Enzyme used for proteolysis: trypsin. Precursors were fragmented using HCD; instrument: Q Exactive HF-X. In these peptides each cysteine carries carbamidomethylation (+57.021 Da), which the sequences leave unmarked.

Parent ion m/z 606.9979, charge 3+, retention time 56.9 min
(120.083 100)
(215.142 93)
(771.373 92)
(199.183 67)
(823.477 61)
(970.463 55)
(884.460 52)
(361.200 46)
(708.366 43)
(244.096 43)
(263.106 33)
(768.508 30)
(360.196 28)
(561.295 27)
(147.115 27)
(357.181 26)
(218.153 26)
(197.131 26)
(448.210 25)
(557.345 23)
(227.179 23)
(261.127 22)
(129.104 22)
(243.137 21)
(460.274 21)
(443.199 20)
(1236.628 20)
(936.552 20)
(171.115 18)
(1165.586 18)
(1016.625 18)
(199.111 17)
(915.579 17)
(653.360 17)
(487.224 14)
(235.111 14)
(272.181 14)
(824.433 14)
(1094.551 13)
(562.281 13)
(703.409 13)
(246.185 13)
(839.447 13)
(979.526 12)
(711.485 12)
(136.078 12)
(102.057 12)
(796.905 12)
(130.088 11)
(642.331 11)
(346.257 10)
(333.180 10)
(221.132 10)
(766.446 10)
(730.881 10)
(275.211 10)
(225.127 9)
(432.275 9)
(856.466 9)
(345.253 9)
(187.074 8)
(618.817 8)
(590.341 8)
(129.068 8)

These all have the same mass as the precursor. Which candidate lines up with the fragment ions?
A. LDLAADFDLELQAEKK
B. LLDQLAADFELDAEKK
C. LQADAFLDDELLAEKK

Chosen: B (LLDQLAADFELDAEKK).

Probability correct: 0.99
Fragment matches: 120.083 = Imm-F | 199.183 = a2 | 147.115 = y1 | 357.181 = internal-LDQ | 227.179 = b2 | 129.104 = y1-H2O | 1236.628 = y11 | 1165.586 = y10 | 1094.551 = y9 | 703.409 = y6 | 979.526 = y8 | 102.057 = Imm-E | 796.905 = y14++ | 130.088 = y1-NH3 | 730.881 = y13-NH3++ | 275.211 = y2 | 618.817 = y11++
Further peaks fit a co-eluting peptide: TPTFGPIGLIAK (2+, m/z 607.87): 199.111 = b2 | 218.153 = y2 | 711.485 = y7 | 768.508 = y8 | 915.579 = y9 | 1016.625 = y10